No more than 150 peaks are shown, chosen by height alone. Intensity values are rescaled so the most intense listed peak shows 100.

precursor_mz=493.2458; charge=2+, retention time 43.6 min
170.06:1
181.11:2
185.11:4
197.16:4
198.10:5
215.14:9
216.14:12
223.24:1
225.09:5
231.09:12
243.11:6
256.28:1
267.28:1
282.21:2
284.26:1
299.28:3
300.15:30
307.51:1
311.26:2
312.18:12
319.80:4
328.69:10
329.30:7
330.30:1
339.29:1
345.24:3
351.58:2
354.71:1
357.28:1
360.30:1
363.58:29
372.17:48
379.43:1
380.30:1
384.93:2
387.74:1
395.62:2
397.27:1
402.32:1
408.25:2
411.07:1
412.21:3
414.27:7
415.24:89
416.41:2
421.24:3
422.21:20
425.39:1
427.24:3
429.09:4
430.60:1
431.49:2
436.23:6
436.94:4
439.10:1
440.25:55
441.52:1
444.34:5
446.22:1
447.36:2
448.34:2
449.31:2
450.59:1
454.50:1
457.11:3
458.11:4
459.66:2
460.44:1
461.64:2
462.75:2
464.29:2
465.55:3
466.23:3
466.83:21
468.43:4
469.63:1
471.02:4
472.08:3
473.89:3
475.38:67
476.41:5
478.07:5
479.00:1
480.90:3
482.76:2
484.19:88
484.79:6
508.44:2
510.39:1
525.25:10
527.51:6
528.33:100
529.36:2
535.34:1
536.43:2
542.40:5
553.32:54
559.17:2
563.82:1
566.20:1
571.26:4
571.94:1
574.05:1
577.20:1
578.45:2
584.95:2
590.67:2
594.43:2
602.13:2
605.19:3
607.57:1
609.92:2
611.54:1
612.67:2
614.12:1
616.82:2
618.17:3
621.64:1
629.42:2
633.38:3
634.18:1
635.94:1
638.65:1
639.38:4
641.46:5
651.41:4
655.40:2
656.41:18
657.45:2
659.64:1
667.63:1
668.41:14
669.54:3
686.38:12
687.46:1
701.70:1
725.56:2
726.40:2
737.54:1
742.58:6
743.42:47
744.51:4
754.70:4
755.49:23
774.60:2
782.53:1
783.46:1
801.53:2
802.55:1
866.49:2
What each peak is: y1 185.11, y2 300.15, y3 415.24, y4 528.33, y5 656.41, y5^2 328.69, y6 743.42, y6^2 372.17, b2 243.11, b5 571.26, b6 686.38, b7 801.53, y5-NH3 639.38, b2-H2O 225.09, b3-H2O 312.18, b4-H2O 440.25, b5-H2O 553.32, b6-H2O 668.41, a2 215.14, precursor-H2O^2 484.19, y3 iso1 416.41, y4 iso1 529.36, y5 iso1 657.45, b6-H2O iso1 669.54, b6 iso1 687.46, y6 iso1 744.51, b7 iso1 802.55
First choice: ELSQLDDR[+10.0083] 99%
PTMs: a heavy SILAC label on R8
Chemical formula: C33[13C]6H66N8[15N]4O17
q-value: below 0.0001

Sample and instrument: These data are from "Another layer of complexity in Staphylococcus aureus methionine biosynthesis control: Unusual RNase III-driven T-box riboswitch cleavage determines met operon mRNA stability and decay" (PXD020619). Taxonomy: Staphylococcus aureus subsp. aureus str. Newman. The peptides come from proteins digested with trypsin. Fragmentation mode: CID. Expect fragment mass errors of up to 0.5 m/z.